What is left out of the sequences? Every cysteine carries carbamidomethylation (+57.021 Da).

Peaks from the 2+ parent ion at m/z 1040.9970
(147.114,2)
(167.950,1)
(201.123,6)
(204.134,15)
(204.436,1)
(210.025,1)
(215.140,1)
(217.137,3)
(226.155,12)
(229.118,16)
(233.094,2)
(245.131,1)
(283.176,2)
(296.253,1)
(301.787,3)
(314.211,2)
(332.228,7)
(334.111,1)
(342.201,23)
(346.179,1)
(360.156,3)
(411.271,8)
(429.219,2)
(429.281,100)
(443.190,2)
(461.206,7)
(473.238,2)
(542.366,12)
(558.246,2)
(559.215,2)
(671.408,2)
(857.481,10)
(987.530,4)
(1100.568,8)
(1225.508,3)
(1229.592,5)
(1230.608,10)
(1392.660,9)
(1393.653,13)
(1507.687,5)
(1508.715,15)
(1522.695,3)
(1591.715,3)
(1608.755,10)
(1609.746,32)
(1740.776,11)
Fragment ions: y1 at 147.114; a2 at 201.123; y2 at 204.134; internal-IM-CO at 217.137; internal-PK at 226.155; b2 at 229.118; internal-MT at 233.094; internal-IM at 245.131; internal-PKG at 283.176; a3 at 314.211; y3 at 332.228; b3 at 342.201; internal-IMT at 346.179; internal-DIM at 360.156; y4-H2O at 411.271; y4 at 429.281; internal-DIMT at 461.206; b4 at 473.238; y5 at 542.366; internal-ENEW at 559.215; y6 at 671.408; y7 at 857.481; y9 at 1100.568; y10 at 1229.592; y11 at 1392.660; y11 13C at 1393.653; y12 at 1507.687; y13-NH3 at 1591.715; y13 at 1608.755
Interpretation: IDIMTDYENEWEIPKGK (almost certain, 99%)
PTMs: none
Molecular formula: C93H141N21O31S
Error: -1.4 ppm
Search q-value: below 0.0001
From protein: Multicopper oxidase (SMACR_03042, A0A8S8ZTW7)
Protein's organism: Sordaria macrospora
Precursor neutral mass: 2079.979 Da
Order not shown by the fragments: I1-D2, N9-E10

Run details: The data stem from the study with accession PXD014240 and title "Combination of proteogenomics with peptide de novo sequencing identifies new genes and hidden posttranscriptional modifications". Organism(s): Sordaria macrospora. Conditions of this sample: strain: R19027 (wild type); genotype: wild type; genome: PRJNA391581; material: mycelium; time: 7 days; medium: BMM liquid medium; method: trypsin digestion, pH 8. Peptides were generated by digestion with trypsin.